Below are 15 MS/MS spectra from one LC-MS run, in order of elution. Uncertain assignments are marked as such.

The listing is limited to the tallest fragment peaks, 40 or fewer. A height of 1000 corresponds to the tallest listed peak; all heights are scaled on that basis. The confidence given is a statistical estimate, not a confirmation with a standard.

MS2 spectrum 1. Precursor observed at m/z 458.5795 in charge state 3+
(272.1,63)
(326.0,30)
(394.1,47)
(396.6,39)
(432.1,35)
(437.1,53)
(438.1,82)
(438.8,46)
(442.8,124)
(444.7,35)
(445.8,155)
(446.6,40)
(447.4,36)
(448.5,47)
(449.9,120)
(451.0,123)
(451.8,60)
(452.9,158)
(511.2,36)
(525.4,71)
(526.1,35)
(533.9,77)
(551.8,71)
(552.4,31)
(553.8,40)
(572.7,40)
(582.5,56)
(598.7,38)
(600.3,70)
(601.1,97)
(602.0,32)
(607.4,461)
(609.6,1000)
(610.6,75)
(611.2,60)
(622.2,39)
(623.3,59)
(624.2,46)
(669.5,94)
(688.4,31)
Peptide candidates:
- (+304.21)-YNSYNRPR: 0.50
- none of these: 0.50
Observed mass: 1372.717 Da
Identified fragments: precursor-18^3 (452.9); b2 (582.5); b3 (669.5)

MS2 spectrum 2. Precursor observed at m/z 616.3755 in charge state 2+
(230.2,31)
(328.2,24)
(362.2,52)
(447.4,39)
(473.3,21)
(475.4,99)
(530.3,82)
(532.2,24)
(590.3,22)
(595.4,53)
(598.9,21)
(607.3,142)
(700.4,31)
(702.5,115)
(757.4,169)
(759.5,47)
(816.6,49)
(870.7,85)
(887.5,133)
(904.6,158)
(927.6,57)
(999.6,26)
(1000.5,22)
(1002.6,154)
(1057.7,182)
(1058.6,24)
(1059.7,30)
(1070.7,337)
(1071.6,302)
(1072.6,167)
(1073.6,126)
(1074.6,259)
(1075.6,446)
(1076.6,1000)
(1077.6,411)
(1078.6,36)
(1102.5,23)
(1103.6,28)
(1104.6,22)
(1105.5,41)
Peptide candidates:
- (+304.21)-VGAAVGGAGLR: 0.85
- none of these: 0.15
Mods: a TMTpro tag on the N-terminus
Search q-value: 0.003
Observed mass: 1230.736 Da
Identified fragments: y3-17 (328.2); y5 (473.3); y6 (530.3); precursor-18^2 (607.3); y8 (700.4); b5 (702.5); b6 (759.5); b7 (816.6); b8 (887.5); b9-17 (927.6); b10 (1057.7); b10 13C (1058.6)

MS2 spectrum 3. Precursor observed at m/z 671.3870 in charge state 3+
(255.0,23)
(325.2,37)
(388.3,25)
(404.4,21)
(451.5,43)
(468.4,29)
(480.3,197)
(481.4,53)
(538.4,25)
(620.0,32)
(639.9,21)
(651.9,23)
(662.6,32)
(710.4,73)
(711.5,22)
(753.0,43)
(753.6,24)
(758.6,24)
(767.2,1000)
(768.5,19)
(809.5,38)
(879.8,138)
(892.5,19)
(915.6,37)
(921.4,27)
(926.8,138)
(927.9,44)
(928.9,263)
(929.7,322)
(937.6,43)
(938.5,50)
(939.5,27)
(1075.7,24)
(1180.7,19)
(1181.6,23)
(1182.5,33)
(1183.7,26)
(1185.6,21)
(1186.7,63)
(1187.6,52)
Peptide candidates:
- (+304.21)-YLEVQYK(+304.21)PQVH: 0.99
Mods: a TMTpro tag on the N-terminus and a TMTpro tag on K7
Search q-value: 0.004
Observed mass: 2011.139 Da
Identified fragments: y2 (255.0); b1 (468.4); y4 (480.3); y4 13C (481.4); y6^2 (538.4); y8^2 (651.9); b3 (710.4); b3 13C (711.5); b7^2 (767.2); b4 (809.5); b9^2 (879.8); b10^2 (928.9); b5 (937.6); y6 (1075.7); y7-17 (1186.7); y7-17 13C (1187.6)

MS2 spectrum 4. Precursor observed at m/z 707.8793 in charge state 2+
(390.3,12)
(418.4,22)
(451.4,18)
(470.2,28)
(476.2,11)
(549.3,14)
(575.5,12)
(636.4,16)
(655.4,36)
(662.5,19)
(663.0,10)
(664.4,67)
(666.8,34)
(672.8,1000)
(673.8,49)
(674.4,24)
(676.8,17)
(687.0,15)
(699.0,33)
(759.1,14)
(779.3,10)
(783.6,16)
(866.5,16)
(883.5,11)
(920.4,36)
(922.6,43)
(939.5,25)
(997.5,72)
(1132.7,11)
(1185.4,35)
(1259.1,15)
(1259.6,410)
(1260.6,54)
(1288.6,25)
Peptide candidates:
- (+304.21)-LMSFRPIC(+57.02)S: 0.90
Mods: a TMTpro tag on the N-terminus and carbamidomethylation on C8
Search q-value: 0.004
Observed mass: 1413.744 Da
Identified fragments: b1 (418.4); b5^2 (470.2); b3 (636.4); b8^2 (655.4); precursor-18^2 (699.0); b5-17 (922.6); b5 (939.5); y8 (997.5)

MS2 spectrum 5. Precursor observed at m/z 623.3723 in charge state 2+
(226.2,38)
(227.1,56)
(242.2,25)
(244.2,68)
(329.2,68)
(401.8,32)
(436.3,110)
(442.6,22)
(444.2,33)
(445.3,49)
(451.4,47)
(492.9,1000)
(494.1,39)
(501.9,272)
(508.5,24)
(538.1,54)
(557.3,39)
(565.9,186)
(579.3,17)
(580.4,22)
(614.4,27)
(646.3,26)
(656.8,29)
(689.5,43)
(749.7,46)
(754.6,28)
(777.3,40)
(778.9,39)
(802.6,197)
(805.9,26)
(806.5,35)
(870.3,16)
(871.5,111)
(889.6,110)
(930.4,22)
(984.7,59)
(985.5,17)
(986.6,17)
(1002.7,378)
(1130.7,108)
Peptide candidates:
- (+304.21)-LGDVISIQP: 0.99
Mods: a TMTpro tag on the N-terminus
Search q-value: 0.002
Observed mass: 1244.730 Da
Identified fragments: y2-18 (226.2); y2-17 (227.1); y2 (244.2); y4 (444.2); y5 (557.3); precursor-18^2 (614.4); b4 (689.5); b5 (802.6); b6-18 (871.5); b6 (889.6); b7-18 (984.7); b7-18 13C (985.5); b7 (1002.7); b8 (1130.7)

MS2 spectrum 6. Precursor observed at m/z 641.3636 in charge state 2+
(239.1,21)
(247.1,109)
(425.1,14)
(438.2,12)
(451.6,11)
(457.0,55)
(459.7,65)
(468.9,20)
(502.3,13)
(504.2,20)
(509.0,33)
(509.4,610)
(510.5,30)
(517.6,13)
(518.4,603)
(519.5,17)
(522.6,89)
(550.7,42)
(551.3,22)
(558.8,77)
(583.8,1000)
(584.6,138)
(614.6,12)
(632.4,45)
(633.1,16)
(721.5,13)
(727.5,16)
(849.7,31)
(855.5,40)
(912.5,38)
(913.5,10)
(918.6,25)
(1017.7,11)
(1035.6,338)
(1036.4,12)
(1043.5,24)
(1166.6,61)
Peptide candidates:
- (+304.21)-GIFVQSVMP: 0.90
Mods: a TMTpro tag on the N-terminus
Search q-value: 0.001
Observed mass: 1280.713 Da
Identified fragments: y2 (247.1); precursor-18^2 (632.4); b4 (721.5); b5 (849.7); b6-18 (918.6); b7 (1035.6); b8 (1166.6)

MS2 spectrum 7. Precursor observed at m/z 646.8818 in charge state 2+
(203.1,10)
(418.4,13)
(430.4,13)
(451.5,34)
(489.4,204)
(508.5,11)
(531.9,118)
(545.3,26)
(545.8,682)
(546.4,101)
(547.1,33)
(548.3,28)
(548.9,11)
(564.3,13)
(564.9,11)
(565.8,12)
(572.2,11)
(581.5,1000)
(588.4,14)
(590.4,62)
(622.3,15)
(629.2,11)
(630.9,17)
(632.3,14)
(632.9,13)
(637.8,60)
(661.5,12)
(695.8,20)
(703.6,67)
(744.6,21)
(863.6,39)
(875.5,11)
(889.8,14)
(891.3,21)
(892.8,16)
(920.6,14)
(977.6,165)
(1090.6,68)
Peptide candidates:
- (+304.21)-LTLAC(+57.02)GGIAL: 0.90
Mods: a TMTpro tag on the N-terminus and carbamidomethylation on C5
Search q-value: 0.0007
Observed mass: 1291.749 Da
Identified fragments: y6 (590.4); precursor-18^2 (637.8); b4 (703.6); b5 (863.6); b6 (920.6); b7 (977.6); b8 (1090.6)

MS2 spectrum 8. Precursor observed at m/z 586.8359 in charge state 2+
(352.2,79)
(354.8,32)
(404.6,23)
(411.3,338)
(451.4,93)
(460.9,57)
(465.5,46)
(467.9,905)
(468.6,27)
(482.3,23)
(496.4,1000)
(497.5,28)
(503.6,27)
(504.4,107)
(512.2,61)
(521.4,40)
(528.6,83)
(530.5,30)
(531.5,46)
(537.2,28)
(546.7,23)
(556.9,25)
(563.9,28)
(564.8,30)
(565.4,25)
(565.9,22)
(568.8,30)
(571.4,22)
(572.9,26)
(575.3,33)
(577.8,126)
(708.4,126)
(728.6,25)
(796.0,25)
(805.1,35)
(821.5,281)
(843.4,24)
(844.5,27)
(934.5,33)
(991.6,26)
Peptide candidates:
- (+304.21)-NFAALLGY: 0.85
- none of these: 0.15
Mods: a TMTpro tag on the N-terminus
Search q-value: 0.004
Observed mass: 1171.657 Da
Identified fragments: y3 (352.2); precursor-18^2 (577.8); b4 (708.4); b5 (821.5); b6 (934.5); b7 (991.6)

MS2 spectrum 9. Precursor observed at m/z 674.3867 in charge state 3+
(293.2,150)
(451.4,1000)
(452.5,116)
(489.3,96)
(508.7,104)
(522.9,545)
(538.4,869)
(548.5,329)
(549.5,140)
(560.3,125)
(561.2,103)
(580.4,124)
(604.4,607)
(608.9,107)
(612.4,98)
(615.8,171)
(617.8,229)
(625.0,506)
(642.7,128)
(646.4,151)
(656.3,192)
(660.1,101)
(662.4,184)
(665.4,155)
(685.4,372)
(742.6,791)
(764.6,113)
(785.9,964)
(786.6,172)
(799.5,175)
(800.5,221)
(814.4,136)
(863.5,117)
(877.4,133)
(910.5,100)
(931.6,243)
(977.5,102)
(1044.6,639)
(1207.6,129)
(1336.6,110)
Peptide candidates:
- (+304.21)-LGLLDDIYEFSK(+304.21): 0.99
Mods: a TMTpro tag on the N-terminus and a TMTpro tag on K12
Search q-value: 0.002
Observed mass: 2020.138 Da
Identified fragments: y1 (451.4); y1 13C (452.5); y5^2 (489.3); b7^2 (522.9); y2 (538.4); b8^2 (604.4); b9-18^2 (660.1); y3 (685.4); b10^2 (742.6); b11^2 (785.9); y4 (814.4); b6 (931.6); y5 (977.5); b7 (1044.6); b8 (1207.6); b9 (1336.6)

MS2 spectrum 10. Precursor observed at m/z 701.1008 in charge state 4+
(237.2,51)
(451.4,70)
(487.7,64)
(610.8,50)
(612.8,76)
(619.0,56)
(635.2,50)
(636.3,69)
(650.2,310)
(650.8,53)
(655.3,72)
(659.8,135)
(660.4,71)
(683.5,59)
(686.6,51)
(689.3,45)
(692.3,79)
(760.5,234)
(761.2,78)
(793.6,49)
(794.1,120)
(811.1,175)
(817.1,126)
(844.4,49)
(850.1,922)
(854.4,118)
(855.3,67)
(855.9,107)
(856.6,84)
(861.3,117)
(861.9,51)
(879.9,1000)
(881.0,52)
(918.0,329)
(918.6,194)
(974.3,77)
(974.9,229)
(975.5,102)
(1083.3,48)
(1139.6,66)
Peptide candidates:
- (+304.21)-ADQELLMYSHDNIIC(+57.02)GITSVAF: 0.90
Mods: a TMTpro tag on the N-terminus and carbamidomethylation on C15
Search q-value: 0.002
Observed mass: 2800.374 Da
Identified fragments: y2 (237.2); b5-17 (844.4); y8 (854.4); y8 13C (855.3); b5 or b12^2 (861.3); b13^2 (918.0); b14^2 (974.9); b17^2 (1139.6)

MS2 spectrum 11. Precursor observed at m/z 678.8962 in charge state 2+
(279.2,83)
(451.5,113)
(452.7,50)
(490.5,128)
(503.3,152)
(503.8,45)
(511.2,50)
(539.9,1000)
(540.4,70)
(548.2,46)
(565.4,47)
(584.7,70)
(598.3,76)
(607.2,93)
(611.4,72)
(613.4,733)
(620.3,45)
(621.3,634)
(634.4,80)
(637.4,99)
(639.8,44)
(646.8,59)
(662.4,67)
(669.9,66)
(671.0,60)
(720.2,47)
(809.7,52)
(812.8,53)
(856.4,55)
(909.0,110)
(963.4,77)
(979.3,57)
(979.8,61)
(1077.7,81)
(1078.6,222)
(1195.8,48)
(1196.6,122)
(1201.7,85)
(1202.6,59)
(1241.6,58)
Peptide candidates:
- (+304.21)-FAGGTAGLVFL: 0.80
- none of these: 0.20
Observed mass: 1355.778 Da
Identified fragments: y2 (279.2); y5 (548.2); b4 (637.4); precursor-18^2 (669.9); b6 (809.7); b8 (979.8); b9 (1078.6)

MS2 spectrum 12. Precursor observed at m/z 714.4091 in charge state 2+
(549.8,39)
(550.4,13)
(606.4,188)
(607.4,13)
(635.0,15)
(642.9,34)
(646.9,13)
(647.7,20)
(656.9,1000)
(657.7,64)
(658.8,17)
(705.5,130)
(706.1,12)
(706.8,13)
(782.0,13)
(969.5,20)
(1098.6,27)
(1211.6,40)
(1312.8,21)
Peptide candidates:
- (+304.21)-LFLAGYELTP: 0.90
Mods: a TMTpro tag on the N-terminus
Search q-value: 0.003
Observed mass: 1426.804 Da
Identified fragments: precursor-18^2 (705.5); b6 (969.5); b7 (1098.6); b8 (1211.6); b9 (1312.8)

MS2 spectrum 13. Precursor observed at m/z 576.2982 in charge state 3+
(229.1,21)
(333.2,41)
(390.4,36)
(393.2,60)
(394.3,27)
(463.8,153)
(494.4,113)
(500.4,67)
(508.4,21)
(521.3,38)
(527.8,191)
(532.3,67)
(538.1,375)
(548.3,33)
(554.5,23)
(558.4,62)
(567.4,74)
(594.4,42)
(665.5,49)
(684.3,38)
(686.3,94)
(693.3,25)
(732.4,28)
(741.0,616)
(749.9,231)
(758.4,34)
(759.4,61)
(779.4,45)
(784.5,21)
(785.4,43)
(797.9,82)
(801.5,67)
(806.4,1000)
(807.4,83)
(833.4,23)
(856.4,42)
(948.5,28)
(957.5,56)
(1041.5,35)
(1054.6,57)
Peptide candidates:
- (+304.21)-AAFANFDPC(+57.02)SLLP: 0.90
Mods: a TMTpro tag on the N-terminus and carbamidomethylation on C9
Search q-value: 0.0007
Observed mass: 1725.873 Da
Identified fragments: y2 (229.1); b6^2 (463.8); b7^2 (521.3); b3 (594.4); b4 (665.5); b10-18^2 (684.3); y6 (686.3); b10^2 (693.3); b11-18^2 (741.0); b11^2 (749.9); b5 (779.4); y7 (801.5); b12^2 (806.4); y8 (948.5); b7 (1041.5)

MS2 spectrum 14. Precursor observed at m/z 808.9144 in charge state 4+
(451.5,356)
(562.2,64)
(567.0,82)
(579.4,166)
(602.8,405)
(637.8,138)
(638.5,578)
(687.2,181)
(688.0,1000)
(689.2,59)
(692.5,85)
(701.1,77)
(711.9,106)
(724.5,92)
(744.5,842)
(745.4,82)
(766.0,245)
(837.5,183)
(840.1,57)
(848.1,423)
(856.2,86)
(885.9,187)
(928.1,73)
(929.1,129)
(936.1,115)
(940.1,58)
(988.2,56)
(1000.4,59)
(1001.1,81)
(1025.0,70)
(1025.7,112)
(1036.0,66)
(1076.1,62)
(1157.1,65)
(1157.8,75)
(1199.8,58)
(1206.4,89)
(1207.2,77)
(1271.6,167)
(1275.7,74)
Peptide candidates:
- (+304.21)-GNFTLPEVAEC(+57.02)FDEITYVELQK(+304.21) plus a sodium ion in place of a proton (+21.982 Da), site not determined: 0.40
- none of these: 0.60
Observed mass: 3231.628 Da
Identified fragments: y1 (451.5); y2 (579.4); y3 (692.5); b4 (724.5); b5 (837.5); y11^2 (856.2); y12^2 (936.1); y13^2 (1000.4); b15^2 (1025.0); y14^2 (1036.0); b17^2 (1157.1); b19^2 (1271.6)

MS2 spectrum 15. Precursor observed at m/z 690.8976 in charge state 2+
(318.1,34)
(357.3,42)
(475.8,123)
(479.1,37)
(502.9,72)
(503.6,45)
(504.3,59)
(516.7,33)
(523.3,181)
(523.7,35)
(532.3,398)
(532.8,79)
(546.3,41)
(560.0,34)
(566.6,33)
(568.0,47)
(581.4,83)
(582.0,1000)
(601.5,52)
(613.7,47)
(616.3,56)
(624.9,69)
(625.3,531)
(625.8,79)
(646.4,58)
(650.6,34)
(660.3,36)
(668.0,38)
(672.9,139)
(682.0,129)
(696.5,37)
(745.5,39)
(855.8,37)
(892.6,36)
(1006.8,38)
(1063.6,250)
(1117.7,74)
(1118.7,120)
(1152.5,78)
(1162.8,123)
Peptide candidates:
- (+304.21)-MLWNTIVSI: 0.98
Mods: a TMTpro tag on the N-terminus
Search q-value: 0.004
Observed mass: 1379.781 Da
Identified fragments: y3 (318.1); y5 (532.3); y6 (646.4); precursor-18^2 (682.0); b6 (1063.6); b7 (1162.8)

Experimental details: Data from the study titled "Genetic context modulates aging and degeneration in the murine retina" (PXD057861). Sample organism: Mus musculus. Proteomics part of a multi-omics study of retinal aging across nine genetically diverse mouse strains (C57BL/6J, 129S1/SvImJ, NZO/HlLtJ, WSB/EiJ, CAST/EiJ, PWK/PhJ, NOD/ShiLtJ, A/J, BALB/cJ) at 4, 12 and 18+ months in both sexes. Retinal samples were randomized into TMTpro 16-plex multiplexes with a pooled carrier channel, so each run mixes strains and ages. Conditions of this sample: material: retina; mixed conditions: nine mouse strains at 4, 12 and 18 months, both sexes, plus pooled carrier channel. The peptides result from digestion with trypsin. Mass spectrometer Orbitrap Eclipse, fragmentation CID. Fragments were measured at unit resolution, so match them within 0.5 m/z.